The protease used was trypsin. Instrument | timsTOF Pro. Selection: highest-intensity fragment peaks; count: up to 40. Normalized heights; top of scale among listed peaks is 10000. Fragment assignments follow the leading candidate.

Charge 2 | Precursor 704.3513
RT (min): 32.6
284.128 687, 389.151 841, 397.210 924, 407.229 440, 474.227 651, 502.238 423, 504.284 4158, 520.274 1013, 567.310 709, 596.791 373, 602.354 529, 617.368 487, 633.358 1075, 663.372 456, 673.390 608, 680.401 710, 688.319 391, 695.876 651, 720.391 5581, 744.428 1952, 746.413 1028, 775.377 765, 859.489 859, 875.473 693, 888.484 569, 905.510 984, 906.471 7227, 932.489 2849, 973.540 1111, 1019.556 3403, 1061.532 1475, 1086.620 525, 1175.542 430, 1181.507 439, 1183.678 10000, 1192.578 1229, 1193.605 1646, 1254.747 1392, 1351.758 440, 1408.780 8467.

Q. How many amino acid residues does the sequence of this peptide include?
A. The peptide has 13 residues.

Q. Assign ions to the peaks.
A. [(520.27, "y6"), (633.36, "y7 +L"), (720.39, "y8 +S"), (906.47, "y9 +W"), (1019.56, "y10 +L"), (1193.61, "y11 +C[Propionamide]"), (389.15, "b3 +DVC[Propionamide]"), (502.24, "b4 +L"), (688.32, "b5 +W")]

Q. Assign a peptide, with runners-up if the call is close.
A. DVC[Propionamide]LWSLSTGGAK
Confidence in the match: probable, 90%

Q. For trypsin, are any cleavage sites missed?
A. None were missed.

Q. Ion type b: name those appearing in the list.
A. b3, b4 and b5.

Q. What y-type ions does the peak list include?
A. y6, y7, y8, y9, y10 and y11.

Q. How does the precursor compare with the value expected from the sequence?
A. Calculated m/z: 704.3505; error: +1.2 ppm.